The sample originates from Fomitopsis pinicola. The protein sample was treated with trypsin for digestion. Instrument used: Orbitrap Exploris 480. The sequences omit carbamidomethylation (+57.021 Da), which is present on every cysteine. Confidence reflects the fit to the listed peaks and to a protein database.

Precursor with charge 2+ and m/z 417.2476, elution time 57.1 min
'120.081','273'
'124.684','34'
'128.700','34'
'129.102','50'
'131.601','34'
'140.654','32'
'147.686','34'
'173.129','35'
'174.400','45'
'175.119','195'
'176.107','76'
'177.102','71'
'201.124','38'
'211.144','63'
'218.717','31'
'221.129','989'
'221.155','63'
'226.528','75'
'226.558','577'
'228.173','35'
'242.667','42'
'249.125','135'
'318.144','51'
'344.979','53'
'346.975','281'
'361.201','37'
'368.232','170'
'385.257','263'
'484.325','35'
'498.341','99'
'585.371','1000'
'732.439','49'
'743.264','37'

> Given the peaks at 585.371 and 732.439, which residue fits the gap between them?
The spacing comes out at 147.068. That corresponds to phenylalanine (F), residue mass 147.068.

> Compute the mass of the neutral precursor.
Mass (neutral) 832.481 Da, computed as (m/z − 1.00728) × 2.

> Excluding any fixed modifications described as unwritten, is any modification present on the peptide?
None to report.

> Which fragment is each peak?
{"120.08": "immonium F", "173.13": "internal SL-28", "175.12": "y_1", "201.12": "internal SL", "211.14": "internal LP", "221.13": "a_2", "249.13": "b_2", "318.14": "b_3-18", "368.23": "y_3-17", "385.26": "y_3", "498.34": "y_4", "585.37": "y_5", "732.44": "y_6"}

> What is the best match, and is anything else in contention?
TFSLPLR (99%)